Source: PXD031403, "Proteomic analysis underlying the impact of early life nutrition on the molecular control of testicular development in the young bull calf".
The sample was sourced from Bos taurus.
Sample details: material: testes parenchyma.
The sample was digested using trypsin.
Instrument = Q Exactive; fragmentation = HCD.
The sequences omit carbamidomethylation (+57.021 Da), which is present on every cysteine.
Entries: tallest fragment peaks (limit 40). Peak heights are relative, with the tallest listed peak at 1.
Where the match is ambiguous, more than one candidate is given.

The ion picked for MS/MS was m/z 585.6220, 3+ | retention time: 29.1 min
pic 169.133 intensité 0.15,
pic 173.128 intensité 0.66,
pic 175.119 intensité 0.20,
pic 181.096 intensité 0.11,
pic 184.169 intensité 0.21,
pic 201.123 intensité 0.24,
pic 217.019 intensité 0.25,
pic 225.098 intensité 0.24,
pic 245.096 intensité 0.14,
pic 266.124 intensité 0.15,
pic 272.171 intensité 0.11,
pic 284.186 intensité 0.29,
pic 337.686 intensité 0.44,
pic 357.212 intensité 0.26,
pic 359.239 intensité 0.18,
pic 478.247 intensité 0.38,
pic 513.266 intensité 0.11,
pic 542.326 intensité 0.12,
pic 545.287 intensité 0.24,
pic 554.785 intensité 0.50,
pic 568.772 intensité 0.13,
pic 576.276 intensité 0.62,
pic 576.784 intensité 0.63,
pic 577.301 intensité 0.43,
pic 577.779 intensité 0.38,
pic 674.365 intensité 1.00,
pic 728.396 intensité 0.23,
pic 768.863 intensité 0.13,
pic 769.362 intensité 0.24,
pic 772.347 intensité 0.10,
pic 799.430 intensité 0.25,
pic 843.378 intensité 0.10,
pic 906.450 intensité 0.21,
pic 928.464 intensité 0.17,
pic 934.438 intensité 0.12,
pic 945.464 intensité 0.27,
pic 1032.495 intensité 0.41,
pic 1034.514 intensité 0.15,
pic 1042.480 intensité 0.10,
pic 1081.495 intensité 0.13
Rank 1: TVQQHAGETEPVATMR
Confidence in the match: 0.90
Modified residues: none
Molecular formula: C72H119N23O26S
Monoisotopic mass: 1753.8417 Da
Intensity explained: 34%
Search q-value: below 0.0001
From protein: Hydroxyacylglutathione hydrolase, mitochondrial (HAGH, Q3B7M2)
Location: 279-294
Organism: Bos taurus
Residues whose order the peaks leave open: T1-V2, Q3-E10, P11-V12, A13-M15
Ion assignments: y1 at 175.12; y4 at 478.25; y6 at 674.37; y6++ at 337.69; b2 at 201.12; b10 at 1081.50; y14-H2O++ at 768.86; y14-NH3++ at 769.36; b9-H2O at 934.44; a2 at 173.13; HAG internal at 266.12